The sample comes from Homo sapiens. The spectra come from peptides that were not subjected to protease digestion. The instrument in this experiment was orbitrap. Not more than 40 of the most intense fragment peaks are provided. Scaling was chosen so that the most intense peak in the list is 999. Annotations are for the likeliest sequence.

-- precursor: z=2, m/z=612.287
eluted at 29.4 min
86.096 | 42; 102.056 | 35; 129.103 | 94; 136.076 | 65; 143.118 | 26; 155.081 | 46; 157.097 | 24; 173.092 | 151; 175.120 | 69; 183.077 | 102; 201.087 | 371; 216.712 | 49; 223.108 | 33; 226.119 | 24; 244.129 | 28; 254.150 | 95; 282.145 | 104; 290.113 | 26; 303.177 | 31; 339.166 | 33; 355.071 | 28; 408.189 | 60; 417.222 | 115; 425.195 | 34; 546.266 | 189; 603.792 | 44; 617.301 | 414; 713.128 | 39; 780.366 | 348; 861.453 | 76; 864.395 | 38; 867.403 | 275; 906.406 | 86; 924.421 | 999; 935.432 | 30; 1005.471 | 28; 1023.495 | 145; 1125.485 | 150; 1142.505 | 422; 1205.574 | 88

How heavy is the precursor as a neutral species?
1222.559 Da; that is (m/z − 1.00728) times 2.

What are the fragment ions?
102.06 -> a1+ | 129.10 -> internal VG-CO | 136.08 -> immonium Y | 157.10 -> internal VG | 173.09 -> a2+ | 175.12 -> y1+ | 183.08 -> b2-H2O+ | 201.09 -> b2+ | 226.12 -> internal VGS-H2O | 244.13 -> internal VGS | 282.15 -> b3-H2O+ | 303.18 -> y2+ | 339.17 -> b4-H2O+ | 417.22 -> y3+ | 425.20 -> y7-H2O++ | 546.27 -> y4+ | 617.30 -> y5+ | 780.37 -> y6+ | 867.40 -> y7+ | 906.41 -> y8-H2O+ | 924.42 -> y8+ | 1005.47 -> y9-H2O+ | 1023.50 -> y9+

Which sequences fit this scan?
EAVGSYAENQR
Conf.: 0.99
Next best: none found

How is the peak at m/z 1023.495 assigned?
The ion observed at m/z 1023.495 is y9+. It represents the last 9 residues (VGSYAENQR), charge 1+.

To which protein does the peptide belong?
Cleavage stimulation factor subunit 3 (CSTF3, Q12996), residues 154 to 164.

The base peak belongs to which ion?
m/z 924.421 is due to y8+, that is, the last 8 residues (GSYAENQR), charge 1+.